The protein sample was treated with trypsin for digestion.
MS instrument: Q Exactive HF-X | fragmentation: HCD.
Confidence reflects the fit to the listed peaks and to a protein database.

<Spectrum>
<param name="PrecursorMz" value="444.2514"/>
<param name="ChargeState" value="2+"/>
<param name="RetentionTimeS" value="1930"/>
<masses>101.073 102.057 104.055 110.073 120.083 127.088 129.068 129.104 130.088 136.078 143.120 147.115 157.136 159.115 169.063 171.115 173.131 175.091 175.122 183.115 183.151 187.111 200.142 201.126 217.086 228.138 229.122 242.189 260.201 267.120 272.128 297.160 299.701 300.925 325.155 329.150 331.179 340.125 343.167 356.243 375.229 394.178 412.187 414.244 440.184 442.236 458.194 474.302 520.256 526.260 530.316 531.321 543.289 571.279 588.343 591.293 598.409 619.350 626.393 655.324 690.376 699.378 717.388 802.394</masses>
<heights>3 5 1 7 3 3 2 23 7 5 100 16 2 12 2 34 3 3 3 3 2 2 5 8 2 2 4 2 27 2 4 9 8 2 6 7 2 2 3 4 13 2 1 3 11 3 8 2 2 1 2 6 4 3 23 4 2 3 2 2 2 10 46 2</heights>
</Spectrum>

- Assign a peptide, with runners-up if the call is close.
  AVEGGVDIK
Est. probability: 99%

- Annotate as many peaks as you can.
  immonium E	102.057
y1-H2O	129.104
y1-NH3	130.088
a2	143.120
y1	147.115
b2	171.115
int VE-CO	201.126
int VE	229.122
y2-H2O	242.189
y2	260.201
int GVD	272.128
int GGVD	329.150
int VEGG	343.167
y3	375.229
y4	474.302
y5	531.321
y6	588.343
y7-H2O	699.378
y7	717.388